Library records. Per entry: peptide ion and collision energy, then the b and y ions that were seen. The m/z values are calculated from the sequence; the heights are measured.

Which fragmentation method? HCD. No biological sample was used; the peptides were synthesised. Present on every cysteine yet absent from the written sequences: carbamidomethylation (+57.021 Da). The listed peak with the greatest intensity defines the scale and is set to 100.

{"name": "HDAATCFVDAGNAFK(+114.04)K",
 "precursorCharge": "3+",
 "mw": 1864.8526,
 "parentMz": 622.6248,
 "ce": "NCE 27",
 "mz": [147.113, 253.093, 324.130, 328.626, 361.203, 389.251, 389.714, 395.167, 402.161, 425.233, 451.695, 482.746, 496.215, 509.208, 532.280, 536.319, 544.727, 607.356, 656.246, 665.778, 721.399, 778.421, 803.314, 807.391, 849.458, 902.383, 964.485, 1017.409, 1063.553, 1088.447, 1145.468],
 "RelativeIntensity": [9, 6, 3, 11, 3, 24, 2, 10, 22, 6, 21, 6, 17, 9, 11, 28, 6, 24, 80, 15, 27, 67, 100, 3, 30, 17, 82, 19, 15, 4, 6],
 "annotation": ["y1", "b2", "b3", "b6^2+", "y5^2+", "y2", "y6^2+", "b4", "b7^2+", "y7^2+", "b8^2+", "y8^2+", "b5", "b9^2+", "y9^2+", "y3", "b10^2+", "y4", "b6", "b13^2+", "y5", "y6", "b7", "y14^2+", "y7", "b8", "y8", "b9", "y9", "b10", "b11"]}

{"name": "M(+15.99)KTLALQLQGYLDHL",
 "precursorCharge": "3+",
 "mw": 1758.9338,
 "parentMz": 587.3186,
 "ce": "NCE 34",
 "mz": [132.102, 269.161, 276.138, 281.157, 330.671, 337.699, 359.182, 377.185, 384.188, 401.728, 423.211, 458.270, 479.753, 490.269, 497.272, 550.810, 561.307, 660.335, 674.391, 717.357, 802.449, 845.415, 915.533, 958.499, 1086.558],
 "RelativeIntensity": [4, 95, 19, 6, 3, 21, 3, 9, 60, 25, 4, 4, 2, 12, 33, 1, 95, 20, 64, 100, 50, 24, 7, 31, 1],
 "annotation": ["y1", "y2", "b2", "b5^2+", "y5^2+", "b6^2+", "y6^2+", "b3", "y3", "b7^2+", "y7^2+", "b8^2+", "y8^2+", "b4", "y4", "b10^2+", "b5", "y5", "b6", "y6", "b7", "y7", "b8", "y8", "y9"]}

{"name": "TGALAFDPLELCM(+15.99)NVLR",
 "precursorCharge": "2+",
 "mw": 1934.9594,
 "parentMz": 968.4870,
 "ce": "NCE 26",
 "mz": [159.076, 175.119, 230.114, 288.203, 343.198, 387.271, 414.235, 501.314, 561.303, 630.826, 648.350, 676.330, 688.339, 761.873, 797.392, 808.380, 853.934, 886.467, 889.452, 921.464, 1015.509, 1050.507, 1128.594, 1163.591, 1260.644, 1375.671, 1522.739, 1593.776],
 "RelativeIntensity": [5, 6, 39, 8, 24, 1, 41, 4, 20, 20, 7, 43, 4, 3, 6, 20, 7, 5, 1, 24, 7, 15, 4, 5, 100, 42, 25, 9],
 "annotation": ["b2", "y1", "b3", "y2", "b4", "y3", "b5", "y4", "b6", "y10^2+", "y5", "b7", "y11^2+", "y12^2+", "y13^2+", "y6", "y14^2+", "b9", "y15^2+", "y7", "b10", "y8", "b11", "y9", "y10", "y11", "y12", "y13"]}

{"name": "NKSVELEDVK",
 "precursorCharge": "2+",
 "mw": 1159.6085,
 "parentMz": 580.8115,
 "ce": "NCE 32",
 "mz": [147.113, 246.181, 330.177, 361.208, 429.246, 490.251, 523.790, 558.288, 603.335, 671.372, 732.377, 800.415, 831.446, 915.442, 918.478, 1014.510],
 "RelativeIntensity": [53, 100, 15, 25, 28, 23, 30, 15, 34, 12, 53, 9, 89, 32, 96, 7],
 "annotation": ["y1", "y2", "b3", "y3", "b4", "y4", "y9^2+", "b5", "y5", "b6", "y6", "b7", "y7", "b8", "y8", "b9"]}

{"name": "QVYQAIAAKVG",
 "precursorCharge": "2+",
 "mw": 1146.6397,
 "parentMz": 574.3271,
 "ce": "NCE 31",
 "mz": [175.108, 228.134, 303.203, 374.240, 379.232, 391.198, 445.277, 460.764, 536.811, 558.361, 590.293, 629.398, 703.377, 757.457, 774.414, 920.520, 1019.588],
 "RelativeIntensity": [32, 88, 74, 38, 6, 43, 93, 9, 11, 51, 18, 78, 9, 40, 9, 100, 8],
 "annotation": ["y2", "b2", "y3", "y4", "y8^2+", "b3", "y5", "y9^2+", "b10^2+", "y6", "b5", "y7", "b6", "y8", "b7", "y9", "y10"]}

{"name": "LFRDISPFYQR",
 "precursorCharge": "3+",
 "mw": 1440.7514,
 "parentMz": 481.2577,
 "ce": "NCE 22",
 "mz": [175.119, 233.624, 266.648, 303.178, 323.190, 355.685, 366.706, 399.201, 415.232, 466.241, 488.766, 532.288, 591.307, 613.309, 645.372, 664.841, 710.362, 732.404, 797.394, 976.525],
 "RelativeIntensity": [2, 3, 2, 5, 2, 100, 14, 8, 16, 31, 3, 5, 4, 18, 9, 6, 38, 37, 2, 2],
 "annotation": ["y1", "y3^2+", "b4^2+", "y2", "b5^2+", "y5^2+", "b6^2+", "y6^2+", "b7^2+", "y3", "b8^2+", "b4", "y9^2+", "y4", "b5", "y10^2+", "y5", "b6", "y6", "b8"]}

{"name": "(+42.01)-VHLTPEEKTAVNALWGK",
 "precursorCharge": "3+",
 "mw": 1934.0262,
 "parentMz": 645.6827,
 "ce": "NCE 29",
 "mz": [147.113, 204.134, 279.145, 390.214, 392.229, 480.269, 493.277, 503.298, 539.282, 544.317, 574.335, 574.801, 608.838, 624.335, 673.359, 681.357, 688.378, 716.875, 719.372, 721.886, 772.409, 773.417, 787.446, 828.951, 848.415, 858.483, 866.457, 897.481, 959.531, 976.510, 1087.626],
 "RelativeIntensity": [9, 42, 100, 48, 56, 4, 81, 10, 15, 11, 12, 12, 24, 5, 5, 5, 45, 5, 21, 80, 80, 18, 34, 45, 29, 44, 5, 5, 58, 12, 9],
 "annotation": ["y1", "y2", "b2", "y3", "b3", "y9^2+", "b4", "y4", "b9^2+", "y10^2+", "y5", "b10^2+", "y11^2+", "b11^2+", "y12^2+", "b12^2+", "y6", "b13^2+", "b6", "y13^2+", "y14^2+", "b14^2+", "y7", "y15^2+", "b7", "y8", "b15^2+", "y16^2+", "y9", "b8", "y10"]}

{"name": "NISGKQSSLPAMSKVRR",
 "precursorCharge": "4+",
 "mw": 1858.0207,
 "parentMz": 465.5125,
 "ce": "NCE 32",
 "mz": [175.119, 228.134, 250.645, 315.520, 323.211, 388.732, 424.250, 453.922, 472.777, 496.621, 500.283, 510.277, 515.628, 529.319, 542.293, 544.638, 572.835, 582.333, 616.351, 645.415, 680.380, 744.427, 802.405],
 "RelativeIntensity": [7, 10, 2, 21, 2, 4, 10, 1, 100, 8, 5, 1, 7, 7, 1, 59, 11, 4, 33, 1, 32, 1, 2],
 "annotation": ["y1", "b2", "b5^2+", "y8^3+", "y5^2+", "y6^2+", "y7^2+", "y12^3+", "y8^2+", "y13^3+", "b5", "b15^3+", "y14^3+", "y9^2+", "b11^2+", "y15^3+", "y10^2+", "y16^3+", "y11^2+", "y5", "y12^2+", "y13^2+", "b8"]}

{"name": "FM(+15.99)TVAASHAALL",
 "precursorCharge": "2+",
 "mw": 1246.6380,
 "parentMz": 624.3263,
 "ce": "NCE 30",
 "mz": [132.102, 245.186, 295.111, 396.159, 431.200, 466.718, 502.237, 524.319, 611.351, 682.388, 753.425, 852.494, 953.541, 1003.467],
 "RelativeIntensity": [49, 33, 100, 41, 17, 44, 53, 16, 18, 21, 51, 26, 73, 25],
 "annotation": ["y1", "y2", "b2", "b3", "b8^2+", "b9^2+", "b10^2+", "y5", "y6", "y7", "y8", "y9", "y10", "b10"]}

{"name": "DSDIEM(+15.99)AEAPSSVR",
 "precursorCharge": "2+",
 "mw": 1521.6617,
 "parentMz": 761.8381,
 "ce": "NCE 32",
 "mz": [175.119, 203.066, 274.187, 318.093, 361.219, 431.177, 448.251, 482.232, 545.304, 560.220, 616.341, 707.255, 745.384, 778.292, 816.421, 907.335, 963.456, 1092.499, 1205.583],
 "RelativeIntensity": [15, 9, 4, 81, 6, 13, 5, 3, 100, 9, 83, 5, 56, 4, 64, 1, 32, 33, 2],
 "annotation": ["y1", "b2", "y2", "b3", "y3", "b4", "y4", "y9^2+", "y5", "b5", "y6", "b6", "y7", "b7", "y8", "b8", "y9", "y10", "y11"]}

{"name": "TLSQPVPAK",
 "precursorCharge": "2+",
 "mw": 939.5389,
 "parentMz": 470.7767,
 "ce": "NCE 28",
 "mz": [147.113, 215.139, 218.150, 302.171, 315.203, 363.711, 414.271, 420.253, 430.230, 511.324, 626.351, 639.382, 726.414, 839.499],
 "RelativeIntensity": [5, 37, 2, 4, 59, 2, 2, 1, 2, 57, 1, 3, 100, 3],
 "annotation": ["y1", "b2", "y2", "b3", "y3", "y7^2+", "y4", "y8^2+", "b4", "y5", "b6", "y6", "y7", "y8"]}

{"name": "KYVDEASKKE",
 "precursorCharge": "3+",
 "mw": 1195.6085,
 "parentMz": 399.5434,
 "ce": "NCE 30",
 "mz": [148.060, 246.145, 276.155, 281.663, 292.166, 346.185, 391.234, 403.698, 404.250, 453.232, 491.282, 506.261, 534.764, 562.320, 635.304, 691.362, 806.389, 905.457],
 "RelativeIntensity": [32, 24, 92, 59, 16, 14, 22, 16, 30, 49, 100, 68, 70, 62, 32, 30, 97, 24],
 "annotation": ["y1", "y4^2+", "y2", "y5^2+", "b2", "y6^2+", "b3", "y7^2+", "y3", "y8^2+", "y4", "b4", "y9^2+", "y5", "b5", "y6", "y7", "y8"]}

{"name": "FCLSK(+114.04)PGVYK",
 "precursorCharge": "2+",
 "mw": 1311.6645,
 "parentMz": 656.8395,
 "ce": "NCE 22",
 "mz": [147.113, 308.106, 310.176, 421.190, 446.748, 466.266, 503.290, 508.222, 563.319, 583.305, 750.360, 805.457, 847.413, 892.489, 1003.503, 1005.573, 1165.603, 1166.566],
 "RelativeIntensity": [8, 76, 22, 25, 1, 2, 13, 6, 84, 40, 41, 18, 1, 76, 17, 100, 3, 10],
 "annotation": ["y1", "b2", "y2", "b3", "y7^2+", "y4", "y8^2+", "b4", "y5", "y9^2+", "b5", "y6", "b6", "y7", "b8", "y8", "y9", "b9"]}

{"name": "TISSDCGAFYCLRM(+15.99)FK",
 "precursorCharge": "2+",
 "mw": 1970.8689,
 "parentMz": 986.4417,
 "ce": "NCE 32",
 "mz": [147.113, 215.139, 294.181, 302.171, 441.217, 504.230, 597.318, 710.402, 734.830, 792.319, 835.860, 870.432, 879.376, 939.388, 1033.496, 1180.564, 1251.601, 1308.623, 1375.566, 1468.653, 1531.667, 1583.680, 1757.744],
 "RelativeIntensity": [18, 100, 15, 29, 10, 13, 25, 13, 36, 10, 21, 43, 72, 5, 54, 44, 15, 32, 7, 24, 10, 7, 20],
 "annotation": ["y1", "b2", "y2", "b3", "y3", "b5", "y4", "y5", "y11^2+", "b8", "y13^2+", "y6", "y14^2+", "b9", "y7", "y8", "y9", "y10", "b12", "y11", "b13", "y12", "y14"]}